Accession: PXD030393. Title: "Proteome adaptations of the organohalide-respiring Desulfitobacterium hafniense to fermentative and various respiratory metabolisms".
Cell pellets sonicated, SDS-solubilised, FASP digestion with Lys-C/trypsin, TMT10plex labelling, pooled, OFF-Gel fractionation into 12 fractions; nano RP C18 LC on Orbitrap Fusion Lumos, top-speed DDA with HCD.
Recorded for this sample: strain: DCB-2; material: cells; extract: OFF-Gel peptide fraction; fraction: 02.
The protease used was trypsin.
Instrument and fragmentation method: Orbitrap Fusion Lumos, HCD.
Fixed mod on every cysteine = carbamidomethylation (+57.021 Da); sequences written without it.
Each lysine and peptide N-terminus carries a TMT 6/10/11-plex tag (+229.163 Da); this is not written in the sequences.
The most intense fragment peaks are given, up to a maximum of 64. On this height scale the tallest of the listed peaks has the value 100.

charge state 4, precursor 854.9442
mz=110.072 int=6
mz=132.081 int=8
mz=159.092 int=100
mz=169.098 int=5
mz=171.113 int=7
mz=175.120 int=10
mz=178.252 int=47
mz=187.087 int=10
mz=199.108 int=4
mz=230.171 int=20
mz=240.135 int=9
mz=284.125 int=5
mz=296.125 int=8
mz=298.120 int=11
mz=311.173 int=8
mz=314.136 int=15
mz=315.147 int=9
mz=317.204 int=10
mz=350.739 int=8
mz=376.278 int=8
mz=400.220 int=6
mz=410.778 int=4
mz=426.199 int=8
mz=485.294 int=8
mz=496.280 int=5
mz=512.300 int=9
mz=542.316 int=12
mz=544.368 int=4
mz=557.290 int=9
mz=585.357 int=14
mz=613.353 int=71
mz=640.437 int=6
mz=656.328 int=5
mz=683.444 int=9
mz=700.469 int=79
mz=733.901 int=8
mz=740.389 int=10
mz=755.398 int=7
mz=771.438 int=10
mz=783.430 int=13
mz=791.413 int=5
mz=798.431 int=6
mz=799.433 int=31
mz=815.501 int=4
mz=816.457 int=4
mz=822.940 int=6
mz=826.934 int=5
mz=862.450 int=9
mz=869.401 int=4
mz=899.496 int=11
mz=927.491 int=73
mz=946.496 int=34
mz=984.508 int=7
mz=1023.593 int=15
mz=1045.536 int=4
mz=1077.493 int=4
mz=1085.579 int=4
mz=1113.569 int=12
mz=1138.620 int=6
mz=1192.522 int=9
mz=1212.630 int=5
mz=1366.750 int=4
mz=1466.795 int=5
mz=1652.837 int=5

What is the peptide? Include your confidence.
SPAGAWQWVPTDPAAADTVQDAHDPAKR (0.99)

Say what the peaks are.
- 159.092: W immonium
- 700.469: y4
- 927.491: b7
- 613.353: b5
- 946.496: y16^2
- 799.433: b6
- 230.171: tag ion
- 314.136: PTD internal
- 1023.593: y7
- 585.357: a5
- 1113.569: b8
- 542.316: b4
- 899.496: a7
- 771.438: a6
- 317.204: b1
- 175.120: y1
- 683.444: y4-NH3
- 862.450: y14^2
- 512.300: y7^2
- 240.135: PAA internal
- 315.147: WQ internal
- 733.901: y11^2
- 350.739: y4^2
- 296.125: PTD-H2O internal
- 485.294: b3
- 311.173: PAAA internal
- 426.199: PAAAD internal
- 171.113: PT-CO internal
- 110.072: H immonium
- 1138.620: y8
- 1466.795: y11
- 826.934: y13^2
- 1212.630: b9
- 791.413: y12^2
- 169.098: PA internal
- 284.125: DPA internal
- 815.501: y5
- 1085.579: a8
- 199.108: PT internal
- 1045.536: y18-H2O^2

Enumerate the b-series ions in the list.
b1, b3, b4, b5, b6, b7, b8 and b9.

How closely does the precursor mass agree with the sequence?
Compared with the calculated m/z (854.9402), the error amounts to +4.7 ppm.

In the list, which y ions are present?
y1, y4, y5, y7, y8, y11, y12, y13, y14 and y16.

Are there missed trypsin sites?
1 altogether: after K27.